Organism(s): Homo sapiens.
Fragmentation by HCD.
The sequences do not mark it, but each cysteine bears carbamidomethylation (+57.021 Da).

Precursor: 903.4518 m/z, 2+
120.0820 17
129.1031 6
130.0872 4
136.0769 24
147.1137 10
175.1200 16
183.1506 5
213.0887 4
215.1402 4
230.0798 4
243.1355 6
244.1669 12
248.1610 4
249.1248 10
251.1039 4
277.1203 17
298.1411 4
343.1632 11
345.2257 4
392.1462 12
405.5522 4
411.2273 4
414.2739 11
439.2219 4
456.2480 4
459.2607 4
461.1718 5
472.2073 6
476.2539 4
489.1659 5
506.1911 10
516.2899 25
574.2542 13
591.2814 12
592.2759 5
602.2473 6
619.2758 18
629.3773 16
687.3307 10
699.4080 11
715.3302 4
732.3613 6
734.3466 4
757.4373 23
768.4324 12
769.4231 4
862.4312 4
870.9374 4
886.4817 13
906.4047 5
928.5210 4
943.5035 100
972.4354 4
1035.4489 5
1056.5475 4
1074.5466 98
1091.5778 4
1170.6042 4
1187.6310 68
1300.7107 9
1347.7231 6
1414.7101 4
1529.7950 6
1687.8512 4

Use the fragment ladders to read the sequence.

Taking the precursor at m/z 903.4518 with its charge of 2+, we get a neutral mass of 1804.889 Da.

Start at 19.018 (water plus a proton) and follow the y series from the C-terminus:
y1 175.1200: +156.1022 = R
y3 345.2257: +170.1057 = maybe A + V, or G + L/I; order not shown
y5 516.2899: +171.0642 = maybe G + N; order not shown
y6 629.3773: +113.0874 = L/I
y7 757.4373: +128.0600 = Q
y8 886.4817: +129.0444 = E
y9 943.5035: +57.0218 = G
y10 1074.5466: +131.0431 = M
y11 1187.6310: +113.0844 = L/I
y12 1300.7107: +113.0797 = L/I
y14 1529.7950: +229.0843 = maybe D + N; order not shown
From the end of the y ladder to the whole peptide (MH+): 276.10 = maybe E + F; order not shown

b ladder from the N-terminus, baseline proton = 1.007:
b2 277.1203: +276.1130 = maybe E + F; order not shown
b3 392.1462: +115.0259 = D
b4 506.1911: +114.0449 = N
b5 619.2758: +113.0847 = L/I
b6 732.3613: +113.0855 = L/I

So far the sequence reads <276.1130>DNLLMGEQL<171.0642><170.1057>R, with masses in place of the unread parts. L = Leu or Ile.

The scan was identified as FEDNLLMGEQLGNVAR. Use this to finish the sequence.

- FE: calculated 276.111, observed 276.1130
- GN: calculated 171.064, observed 171.0642
- VA: calculated 170.106, observed 170.1057
Total: 1804.878 Da calculated, 1804.889 Da from the precursor.

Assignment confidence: high, 99%
Assignments:
- y1, 175.1200
- y3, 345.2257
- y5, 516.2899
- y6, 629.3773
- y7, 757.4373
- y8, 886.4817
- y9, 943.5035
- y10, 1074.5466
- y11, 1187.6310
- y12, 1300.7107
- y14, 1529.7950
- b2, 277.1203
- b3, 392.1462
- b4, 506.1911
- b5, 619.2758
- b6, 732.3613
- y11-NH3, 1170.6042
- b4-NH3, 489.1659
- b5-NH3, 602.2473
- b6-NH3, 715.3302
- a2, 249.1248
- a5, 591.2814
- int. DN, 230.0798
- int. DNL, 343.1632
- int. DNLL, 456.2480
- int. EDNL, 472.2073
- F immonium, 120.0820